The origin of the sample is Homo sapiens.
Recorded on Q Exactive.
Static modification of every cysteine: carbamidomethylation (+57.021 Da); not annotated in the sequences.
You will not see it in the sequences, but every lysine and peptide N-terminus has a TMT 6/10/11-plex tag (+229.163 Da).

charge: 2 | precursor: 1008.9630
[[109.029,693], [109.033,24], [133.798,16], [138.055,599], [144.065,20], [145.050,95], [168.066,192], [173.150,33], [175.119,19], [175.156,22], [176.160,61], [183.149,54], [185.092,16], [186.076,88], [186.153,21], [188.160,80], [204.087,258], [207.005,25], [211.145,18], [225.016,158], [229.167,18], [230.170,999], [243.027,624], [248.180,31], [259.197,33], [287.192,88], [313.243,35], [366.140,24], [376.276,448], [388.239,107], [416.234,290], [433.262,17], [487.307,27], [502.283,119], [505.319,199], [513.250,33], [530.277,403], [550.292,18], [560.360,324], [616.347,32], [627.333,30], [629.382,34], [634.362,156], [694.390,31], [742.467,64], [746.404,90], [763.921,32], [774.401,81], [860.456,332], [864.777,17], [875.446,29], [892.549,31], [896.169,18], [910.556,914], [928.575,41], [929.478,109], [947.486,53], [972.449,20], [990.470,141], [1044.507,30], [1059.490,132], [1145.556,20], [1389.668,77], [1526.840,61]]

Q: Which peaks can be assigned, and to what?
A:
y1 +K 376.276
y2 +E 505.319
y3 +E 634.362
y5 +PE 860.456
b1 +G 287.192
b2 +E 416.234
b3 +N 530.277
b4 +P 627.333
b5 +F 774.401
b6 +T 875.446
b7 +D 990.470
y2-H2O 487.307
y3-H2O 616.347
y6-H3PO4 929.478
y7-H3PO4 1044.507
y8-H3PO4 1145.556
y10-H3PO4 1389.668
b3-NH3 513.250
b8-H3PO4 1059.490
a1 259.197
a2 388.239
a3 502.283
a5 746.404
cleaved tag 230.170

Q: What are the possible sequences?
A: GENPFTDS[+79.9663]PEEEK
ID confidence: very strong

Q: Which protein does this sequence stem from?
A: A-kinase anchor protein 8-like (AKAP8L, Q9ULX6), residues 545 to 557.

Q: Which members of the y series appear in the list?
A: y1, y2, y3 and y5.

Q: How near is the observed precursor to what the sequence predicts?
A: From the calculated m/z, 1008.9638, an error of -0.8 ppm follows.